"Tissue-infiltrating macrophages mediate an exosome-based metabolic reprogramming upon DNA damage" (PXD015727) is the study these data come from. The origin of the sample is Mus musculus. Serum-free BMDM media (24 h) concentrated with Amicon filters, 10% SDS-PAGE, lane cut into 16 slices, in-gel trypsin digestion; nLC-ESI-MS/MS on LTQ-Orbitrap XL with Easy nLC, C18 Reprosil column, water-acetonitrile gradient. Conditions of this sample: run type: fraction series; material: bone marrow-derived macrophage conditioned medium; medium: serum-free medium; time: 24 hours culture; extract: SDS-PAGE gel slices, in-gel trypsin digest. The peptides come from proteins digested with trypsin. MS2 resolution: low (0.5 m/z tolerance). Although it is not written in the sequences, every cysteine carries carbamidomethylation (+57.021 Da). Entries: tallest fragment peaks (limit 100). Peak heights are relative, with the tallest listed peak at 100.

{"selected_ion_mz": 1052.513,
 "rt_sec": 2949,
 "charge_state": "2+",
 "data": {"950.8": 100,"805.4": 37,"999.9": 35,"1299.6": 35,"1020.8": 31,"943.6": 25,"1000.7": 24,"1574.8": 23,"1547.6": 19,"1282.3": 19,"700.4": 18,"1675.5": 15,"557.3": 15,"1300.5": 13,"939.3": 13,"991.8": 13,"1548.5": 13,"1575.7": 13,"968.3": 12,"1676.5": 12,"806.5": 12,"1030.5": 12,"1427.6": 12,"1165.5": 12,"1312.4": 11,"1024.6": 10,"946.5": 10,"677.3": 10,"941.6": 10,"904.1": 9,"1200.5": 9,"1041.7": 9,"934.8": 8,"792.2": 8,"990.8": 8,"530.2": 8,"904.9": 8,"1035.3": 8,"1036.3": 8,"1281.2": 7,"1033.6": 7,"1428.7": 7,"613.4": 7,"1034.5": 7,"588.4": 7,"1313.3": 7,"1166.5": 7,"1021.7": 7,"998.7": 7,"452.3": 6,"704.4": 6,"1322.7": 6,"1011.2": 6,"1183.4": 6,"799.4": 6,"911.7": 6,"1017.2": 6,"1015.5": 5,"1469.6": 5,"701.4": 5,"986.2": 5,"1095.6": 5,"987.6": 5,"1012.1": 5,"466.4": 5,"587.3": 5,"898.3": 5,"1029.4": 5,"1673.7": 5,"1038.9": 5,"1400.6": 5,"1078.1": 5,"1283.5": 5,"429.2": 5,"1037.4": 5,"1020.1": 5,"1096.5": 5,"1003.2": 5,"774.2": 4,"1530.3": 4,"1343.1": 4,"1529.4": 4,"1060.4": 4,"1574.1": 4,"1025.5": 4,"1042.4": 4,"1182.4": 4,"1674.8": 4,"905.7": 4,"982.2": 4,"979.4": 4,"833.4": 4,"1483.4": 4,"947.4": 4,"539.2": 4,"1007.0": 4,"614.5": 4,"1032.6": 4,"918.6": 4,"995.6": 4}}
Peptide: GM[Oxidation]PEVFDFNFVTM[Oxidation]KPILS
Confidence in the match: 0.99
Molecular formula: C97H146N20O28S2 | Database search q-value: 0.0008 | Protein match: Phospholipase B-like 1 (Plbd1, Q8VCI0) | Protein positions: 533-550 | Order not shown by the fragments: G1-M2, P3-V5, N9-F10, P15-I16
Fragment annotation:
m/z 429.2: y4
m/z 530.2: b5
m/z 539.2: y5-H2O
m/z 557.3: y5
m/z 677.3: b6
m/z 704.4: y6
m/z 774.2: b7-H2O
m/z 792.2: b7
m/z 805.4: y7
m/z 806.5: y7 M+1
m/z 939.3: b8
m/z 941.6: y16-H2O^2+
m/z 943.6: b16^2+
m/z 950.8: y16^2+
m/z 999.9: b17^2+
m/z 1035.3: b9-H2O
m/z 1165.5: y10
m/z 1166.5: y10 M+1
m/z 1182.4: b10-H2O
m/z 1183.4: b10-NH3
m/z 1200.5: b10
m/z 1299.6: b11
m/z 1300.5: b11 M+1
m/z 1400.6: b12
m/z 1427.6: y12
m/z 1428.7: y12 M+1
m/z 1547.6: b13
m/z 1548.5: b13 M+1
m/z 1574.8: y13
m/z 1575.7: y13 M+1
m/z 1675.5: b14
m/z 1676.5: b14 M+1